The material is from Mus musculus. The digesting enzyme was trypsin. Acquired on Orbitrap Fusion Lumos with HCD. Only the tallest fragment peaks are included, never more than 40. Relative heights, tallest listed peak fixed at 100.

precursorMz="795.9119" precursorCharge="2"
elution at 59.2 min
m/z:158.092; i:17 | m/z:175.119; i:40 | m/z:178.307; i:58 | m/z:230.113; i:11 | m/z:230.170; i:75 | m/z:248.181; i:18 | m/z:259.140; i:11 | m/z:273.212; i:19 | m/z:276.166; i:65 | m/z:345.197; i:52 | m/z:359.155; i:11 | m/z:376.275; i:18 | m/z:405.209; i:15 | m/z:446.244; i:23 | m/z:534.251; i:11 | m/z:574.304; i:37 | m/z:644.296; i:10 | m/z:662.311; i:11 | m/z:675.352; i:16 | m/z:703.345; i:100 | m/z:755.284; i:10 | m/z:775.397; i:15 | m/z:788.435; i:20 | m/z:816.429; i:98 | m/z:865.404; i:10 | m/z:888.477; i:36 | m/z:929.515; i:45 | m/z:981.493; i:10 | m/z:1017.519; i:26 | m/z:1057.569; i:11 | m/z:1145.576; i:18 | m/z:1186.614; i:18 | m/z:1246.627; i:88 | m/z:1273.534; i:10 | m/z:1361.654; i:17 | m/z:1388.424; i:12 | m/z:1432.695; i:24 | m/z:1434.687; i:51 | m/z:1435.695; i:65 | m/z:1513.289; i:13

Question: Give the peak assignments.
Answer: 175.12 -> y1; 276.17 -> y2; 405.21 -> y3; 534.25 -> y4; 662.31 -> y5; 775.40 -> y6; 888.48 -> y7; 1017.52 -> y8; 1145.58 -> y9; 1246.63 -> y10; 345.20 -> b1; 446.24 -> b2; 574.30 -> b3; 703.35 -> b4; 816.43 -> b5; 929.52 -> b6; 1057.57 -> b7; 1186.61 -> b8; 158.09 -> y1-NH3; 259.14 -> y2-NH3; 644.30 -> y5-H2O; 675.35 -> a4; 788.44 -> a5; 230.11 -> internal-TQ; 359.16 -> internal-TQE; 230.17 -> cleaved tag

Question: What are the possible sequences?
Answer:
  [TMT6plex]-DTQELLQEETR [99%]

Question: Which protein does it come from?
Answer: Myosin-10 (Myh10, Q61879), residues 1319 to 1329; the same sequence is also encoded elsewhere (other genes: 2).